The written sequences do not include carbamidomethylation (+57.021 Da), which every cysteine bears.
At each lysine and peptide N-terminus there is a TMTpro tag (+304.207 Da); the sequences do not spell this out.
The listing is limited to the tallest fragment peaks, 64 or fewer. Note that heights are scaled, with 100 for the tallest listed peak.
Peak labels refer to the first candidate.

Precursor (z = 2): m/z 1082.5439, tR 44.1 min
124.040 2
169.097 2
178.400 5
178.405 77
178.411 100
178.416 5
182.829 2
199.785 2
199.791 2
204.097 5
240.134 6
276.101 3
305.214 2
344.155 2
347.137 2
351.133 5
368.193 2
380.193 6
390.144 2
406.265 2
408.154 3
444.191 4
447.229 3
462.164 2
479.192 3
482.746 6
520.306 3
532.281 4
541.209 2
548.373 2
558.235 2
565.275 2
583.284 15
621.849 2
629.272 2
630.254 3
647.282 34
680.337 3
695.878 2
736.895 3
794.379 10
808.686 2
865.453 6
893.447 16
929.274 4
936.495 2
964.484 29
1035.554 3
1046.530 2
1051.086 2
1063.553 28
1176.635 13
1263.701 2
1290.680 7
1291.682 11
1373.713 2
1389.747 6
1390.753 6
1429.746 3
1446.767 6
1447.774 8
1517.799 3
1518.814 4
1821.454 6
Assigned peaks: y2 +NA 204.097 | y3 +M(+15.99) 351.133 | y4 +G 408.154 | y5 +A 479.192 | y7 +PA 647.282 | b1 +T 406.265 | b2 +N 520.306 | b3 +C 680.337 | b4 +N 794.379 | b5 +V 893.447 | b6 +A 964.484 | b7 +V 1063.553 | b8 +I 1176.635 | b9 +N 1290.680 | b10 +V 1389.747 | b11 +G 1446.767 | b12 +A 1517.799 | y4-64 344.155 | y4-18 390.144 | y5-17 462.164 | y7-64 583.284 | y7-17 630.254 | b7-17 1046.530 | b11-17 1429.746 | a5 865.453 | a6 936.495 | a7 1035.554 | int(APA) 240.134 | int(AGM(+15.99)) 276.101 | int(AAGM(+15.99)) 347.137 | int(PAAGM(+15.99)) 444.191 | int(PAAGM(+15.99)N) 558.235 | cleaved tag 305.214 | b10 isotope 1390.753 | b11 isotope 1447.774 | b12 isotope 1518.814
Shortlist:
#1 TNCNVAVINVGAPAAGM(+15.99)NA (firm, 99%)
Modifications: oxidation on M17 | Share of listed intensity explained: 49% | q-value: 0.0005 | Specificity: one end was not made by the enzyme | Stretches of unproven order: P13-A14, N18-A19

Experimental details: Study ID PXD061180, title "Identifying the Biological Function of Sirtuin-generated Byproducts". Sampled organism(s): Homo sapiens. The sample: strain: HCT116; material: cell lysate; extract: soluble fraction after 48-58 °C heat gradient; multiplexed treatments: water control, O-acetyl-ADP-ribose, ADP-ribose, nicotinamide, NAD, AMP (1 mM each). Enzyme: trypsin. Instrument used: Orbitrap Fusion Lumos. Fragmentation used: HCD.